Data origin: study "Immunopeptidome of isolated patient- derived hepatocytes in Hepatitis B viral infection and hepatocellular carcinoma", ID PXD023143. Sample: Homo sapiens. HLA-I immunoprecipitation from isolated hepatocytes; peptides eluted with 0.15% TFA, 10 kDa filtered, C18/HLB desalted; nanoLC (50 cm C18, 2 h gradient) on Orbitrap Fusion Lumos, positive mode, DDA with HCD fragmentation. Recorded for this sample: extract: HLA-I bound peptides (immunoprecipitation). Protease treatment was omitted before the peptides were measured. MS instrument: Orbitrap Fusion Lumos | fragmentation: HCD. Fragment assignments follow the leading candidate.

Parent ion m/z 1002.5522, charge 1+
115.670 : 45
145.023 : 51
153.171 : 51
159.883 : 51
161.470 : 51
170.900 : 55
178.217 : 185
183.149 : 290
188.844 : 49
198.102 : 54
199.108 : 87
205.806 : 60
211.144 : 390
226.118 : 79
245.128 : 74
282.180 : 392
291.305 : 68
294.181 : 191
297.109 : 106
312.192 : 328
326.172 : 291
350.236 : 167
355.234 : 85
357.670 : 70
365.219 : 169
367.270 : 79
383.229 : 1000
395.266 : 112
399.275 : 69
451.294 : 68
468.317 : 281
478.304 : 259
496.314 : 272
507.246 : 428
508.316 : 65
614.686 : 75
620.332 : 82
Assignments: 383.23 (b4), 507.25 (y4), 282.18 (int. PLA), 211.14 (int. PL), 312.19 (b3), 326.17 (int. PLD), 183.15 (int. PL-CO), 468.32 (a5), 496.31 (b5), 478.30 (b5-H2O), 365.22 (b4-H2O), 395.27 (int. PLAL), 297.11 (y2), 199.11 (b2), 355.23 (a4), 620.33 (y5)
Possible identities:
1. TPLALPLDY	99%
PTMs: none
Formula: C48H75N9O14
Calculated monoisotopic mass: 1001.5433 Da
Precursor error: +1.6 ppm
Intensity explained: 73%
Species: Homo sapiens
Measured neutral mass: 1001.545 Da
Residues whose order the peaks leave open: T1-P2, P6-L7, D8-Y9